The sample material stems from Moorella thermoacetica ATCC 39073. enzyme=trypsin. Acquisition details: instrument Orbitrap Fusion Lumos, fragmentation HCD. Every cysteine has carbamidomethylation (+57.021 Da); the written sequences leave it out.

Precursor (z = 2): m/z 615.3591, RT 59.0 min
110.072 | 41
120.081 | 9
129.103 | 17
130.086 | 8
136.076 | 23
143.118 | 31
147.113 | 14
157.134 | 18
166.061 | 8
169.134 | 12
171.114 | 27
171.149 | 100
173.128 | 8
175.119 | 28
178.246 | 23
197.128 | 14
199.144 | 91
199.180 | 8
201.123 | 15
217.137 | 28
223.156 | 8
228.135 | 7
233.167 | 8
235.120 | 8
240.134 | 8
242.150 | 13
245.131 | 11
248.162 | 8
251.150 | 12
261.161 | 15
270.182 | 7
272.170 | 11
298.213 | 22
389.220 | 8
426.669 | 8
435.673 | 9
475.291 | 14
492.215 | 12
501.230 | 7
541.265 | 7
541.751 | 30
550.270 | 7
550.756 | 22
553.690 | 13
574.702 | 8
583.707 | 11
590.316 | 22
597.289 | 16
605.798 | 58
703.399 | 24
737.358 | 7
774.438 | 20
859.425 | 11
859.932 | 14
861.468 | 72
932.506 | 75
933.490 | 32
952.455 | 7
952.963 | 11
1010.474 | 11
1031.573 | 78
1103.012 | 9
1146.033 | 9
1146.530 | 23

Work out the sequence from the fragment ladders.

Precursor m/z 615.3591 at 2+ works out to 1228.704 Da neutral mass.

For the y series, read from the C-terminus and start from water plus a proton (19.018):
y1 147.113: +128.095 = K
y2 248.162: +101.049 = T
y4 475.291: +227.129 = a gap that fits A + R, or L/I + N, or Q + V (order open)
y5 590.316: +115.025 = D
y6 703.399: +113.083 = L/I
y7 774.438: +71.039 = A
y8 861.468: +87.030 = S
y9 932.506: +71.038 = A
y10 1031.573: +99.067 = V
Whole peptide (MH+) minus the last y ion: 198.14 = perhaps V + V

With a proton (1.007) as the starting point, the b ladder from the N-terminus reads:
b2 199.144: +198.137 = perhaps V + V
b3 298.213: +99.069 = V

Sequence with mass gaps: <gap 198.137>VASALD<gap 227.129>TK. Leu and Ile weigh the same, so both are written L.

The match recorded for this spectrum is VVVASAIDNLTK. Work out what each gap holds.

Gap 198.137 -> VV (198.137)
Gap 227.129 -> NL (227.127)
Calculated mass 1228.703 Da; observed 1228.704 Da.

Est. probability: 99%
Identified fragments:
  147.113 y1+
  248.162 y2+
  475.291 y4+
  590.316 y5+
  703.399 y6+
  774.438 y7+
  861.468 y8+
  932.506 y9+
  1031.573 y10+
  199.144 b2+
  298.213 b3+
  129.103 y1-H2O+
  130.086 y1-NH3+
  171.149 a2+
  143.118 internal VA-CO
  171.114 internal VA
  228.135 internal NL
  270.182 internal VVA